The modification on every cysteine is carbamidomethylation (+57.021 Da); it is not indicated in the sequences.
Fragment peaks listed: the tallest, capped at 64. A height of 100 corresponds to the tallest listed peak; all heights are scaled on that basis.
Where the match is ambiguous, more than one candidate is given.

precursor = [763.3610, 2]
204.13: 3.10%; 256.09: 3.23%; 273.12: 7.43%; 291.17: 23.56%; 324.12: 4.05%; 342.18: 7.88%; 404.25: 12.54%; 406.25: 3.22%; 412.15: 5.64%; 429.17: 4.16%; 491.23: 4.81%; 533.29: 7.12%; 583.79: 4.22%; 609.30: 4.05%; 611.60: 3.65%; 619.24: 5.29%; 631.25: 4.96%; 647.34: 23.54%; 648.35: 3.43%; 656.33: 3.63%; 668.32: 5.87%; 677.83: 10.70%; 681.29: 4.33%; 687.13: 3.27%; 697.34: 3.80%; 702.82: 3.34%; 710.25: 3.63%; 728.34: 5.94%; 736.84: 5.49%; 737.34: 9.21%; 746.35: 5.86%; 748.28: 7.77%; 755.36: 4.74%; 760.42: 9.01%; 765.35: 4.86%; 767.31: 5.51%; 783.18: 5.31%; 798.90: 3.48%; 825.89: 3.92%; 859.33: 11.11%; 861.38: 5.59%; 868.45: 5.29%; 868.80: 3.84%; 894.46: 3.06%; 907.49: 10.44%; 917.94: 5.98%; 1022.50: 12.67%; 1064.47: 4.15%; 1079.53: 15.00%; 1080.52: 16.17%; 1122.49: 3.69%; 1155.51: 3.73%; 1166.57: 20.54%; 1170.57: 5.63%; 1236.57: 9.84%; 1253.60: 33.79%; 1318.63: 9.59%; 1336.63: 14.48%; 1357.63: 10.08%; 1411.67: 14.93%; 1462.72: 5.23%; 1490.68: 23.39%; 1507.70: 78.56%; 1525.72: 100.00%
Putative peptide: NGTSSGN(+0.98)FLNELSGK (very high)
Molecular formula: C63H100N18O26
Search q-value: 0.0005
Source protein: SusC-like TonB-dependent receptor (Fjoh_0403, A5FMY7)
Residues: 133-147
Species: Flavobacterium johnsoniae
Stretches of unproven order: G14-K15
Fragment assignments:
1525.72 → p
1253.60 → y12
291.17 → y3
647.34 → y6
1166.57 → y11
1079.53 → y10
1411.67 → y14
1336.63 → y13-H2O
1022.50 → y9
404.25 → y4
677.83 → y13^2
907.49 → y8
1236.57 → y12-NH3
760.42 → y7
748.28 → b8-H2O
273.12 → b3
533.29 → y5
861.38 → b9-H2O
619.24 → b7
583.79 → y11^2
429.17 → b5-H2O
697.34 → y14-H2O^2
1122.49 → b11
256.09 → b3-NH3
204.13 → y2

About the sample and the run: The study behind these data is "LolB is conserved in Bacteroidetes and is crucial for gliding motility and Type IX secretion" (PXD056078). Derived from Flavobacterium johnsoniae. The protein sample was treated with trypsin for digestion. Note that the instrument was timsTOF Pro.